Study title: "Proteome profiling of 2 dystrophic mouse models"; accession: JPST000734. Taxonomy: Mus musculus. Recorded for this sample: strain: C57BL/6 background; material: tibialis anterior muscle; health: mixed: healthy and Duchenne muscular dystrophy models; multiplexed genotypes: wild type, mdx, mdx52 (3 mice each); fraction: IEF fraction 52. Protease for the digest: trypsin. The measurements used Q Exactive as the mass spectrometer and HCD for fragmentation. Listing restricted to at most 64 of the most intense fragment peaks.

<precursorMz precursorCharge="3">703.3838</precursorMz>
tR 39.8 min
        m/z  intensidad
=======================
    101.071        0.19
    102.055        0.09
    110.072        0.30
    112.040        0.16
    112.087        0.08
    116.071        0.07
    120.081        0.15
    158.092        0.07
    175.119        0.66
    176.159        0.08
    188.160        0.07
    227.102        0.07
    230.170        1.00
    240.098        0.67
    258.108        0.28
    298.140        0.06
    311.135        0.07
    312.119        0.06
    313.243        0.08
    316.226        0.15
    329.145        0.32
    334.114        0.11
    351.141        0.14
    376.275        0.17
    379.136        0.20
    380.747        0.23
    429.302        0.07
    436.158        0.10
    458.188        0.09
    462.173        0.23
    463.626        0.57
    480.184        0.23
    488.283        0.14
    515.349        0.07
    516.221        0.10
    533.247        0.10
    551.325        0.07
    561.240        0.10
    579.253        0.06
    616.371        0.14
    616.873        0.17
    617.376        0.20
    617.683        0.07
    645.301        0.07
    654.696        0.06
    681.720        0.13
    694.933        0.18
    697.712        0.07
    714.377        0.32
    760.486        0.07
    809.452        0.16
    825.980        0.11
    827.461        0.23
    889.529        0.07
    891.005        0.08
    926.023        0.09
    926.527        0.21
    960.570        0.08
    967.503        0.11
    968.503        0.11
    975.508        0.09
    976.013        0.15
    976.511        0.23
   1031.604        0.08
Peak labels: tag ion (230.17) | b2-H2O (240.10) | y1 (175.12) | b3 (329.15) | b2 (258.11) | y4^2 (380.75) | Q immonium (101.07) | y8^2 (694.93) | y3^2 (316.23) | F immonium (120.08) | y10^2 (825.98) | y12^2 (926.02) | a1 (102.06) | b4 (458.19) | y7 (1031.60) | y6 (960.57) | R-NH3 immonium (112.09) | y4 (760.49) | y1-NH3 (158.09) | y2-NH3 (515.35) | b3-H2O (311.14) | prec-NH3^3 (697.71) | y5 (889.53) | y12^3 (617.68) | b3-NH3 (312.12)
Likeliest peptide: [Acetyl]-SQAEFDK[TMT6plex]AAEEVK[TMT6plex]R [0.99]
Elemental formula: C86[13C]8H152N22[15N]2O30 | Theoretical neutral mass: 2107.1315 Da | Error: -0.9 ppm | Share of listed intensity explained: 47% | Backbone bonds with an ion: 10 of 13 | Measured neutral mass: 2107.130 Da